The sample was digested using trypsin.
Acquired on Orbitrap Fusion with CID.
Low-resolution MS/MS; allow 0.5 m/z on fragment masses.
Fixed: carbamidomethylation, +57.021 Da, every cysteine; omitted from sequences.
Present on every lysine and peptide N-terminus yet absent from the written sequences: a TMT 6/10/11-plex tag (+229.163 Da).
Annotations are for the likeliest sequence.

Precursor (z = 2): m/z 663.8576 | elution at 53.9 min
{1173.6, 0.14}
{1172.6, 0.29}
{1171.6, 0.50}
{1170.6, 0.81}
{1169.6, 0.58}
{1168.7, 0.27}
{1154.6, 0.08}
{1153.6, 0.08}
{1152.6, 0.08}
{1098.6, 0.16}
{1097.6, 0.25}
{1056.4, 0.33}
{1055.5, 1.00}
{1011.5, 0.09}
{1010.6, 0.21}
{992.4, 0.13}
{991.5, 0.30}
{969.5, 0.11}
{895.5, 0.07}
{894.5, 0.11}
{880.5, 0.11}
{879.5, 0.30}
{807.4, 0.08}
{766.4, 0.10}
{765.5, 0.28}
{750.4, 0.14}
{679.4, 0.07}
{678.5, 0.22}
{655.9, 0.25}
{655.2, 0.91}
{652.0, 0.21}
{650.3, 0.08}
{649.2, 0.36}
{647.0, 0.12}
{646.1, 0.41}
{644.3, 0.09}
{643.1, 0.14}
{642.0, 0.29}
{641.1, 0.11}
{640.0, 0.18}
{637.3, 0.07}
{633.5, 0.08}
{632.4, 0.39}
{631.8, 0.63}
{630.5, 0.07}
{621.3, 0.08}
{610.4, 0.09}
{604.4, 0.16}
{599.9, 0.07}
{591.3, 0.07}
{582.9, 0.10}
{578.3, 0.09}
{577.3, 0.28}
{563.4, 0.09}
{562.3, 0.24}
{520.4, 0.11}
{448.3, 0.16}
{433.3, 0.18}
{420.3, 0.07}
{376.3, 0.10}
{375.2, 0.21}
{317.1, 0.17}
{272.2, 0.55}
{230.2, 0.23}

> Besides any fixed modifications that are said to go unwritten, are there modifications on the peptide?
No, there is none to report.

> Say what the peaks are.
376.3	y1
433.3	y2
520.4	y3
577.3	y4
678.5	y5
765.5	y6
879.5	y7
1010.6	y8
317.1	b1
448.3	b2
562.3	b3
649.2	b4
750.4	b5
807.4	b6
894.5	b7
420.3	a2
621.3	a4
655.2	precursor-H2O 2+
563.4	b3 13C
578.3	y4 13C
650.3	b4 13C
679.4	y5 13C
766.4	y6 13C
880.5	y7 13C
895.5	b7 13C
1011.5	y8 13C

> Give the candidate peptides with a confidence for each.
SMNSTGSGK, 0.99

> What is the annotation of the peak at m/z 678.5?
m/z 678.5 is labelled y5, which refers to the last 5 residues (TGSGK), charge 1+.

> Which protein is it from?
Protein ITPRID2 (ITPRID2, P28290), residues 153 to 161.

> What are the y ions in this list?
y1, y2, y3, y4, y5, y6, y7 and y8.

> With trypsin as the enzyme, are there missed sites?
No missed sites.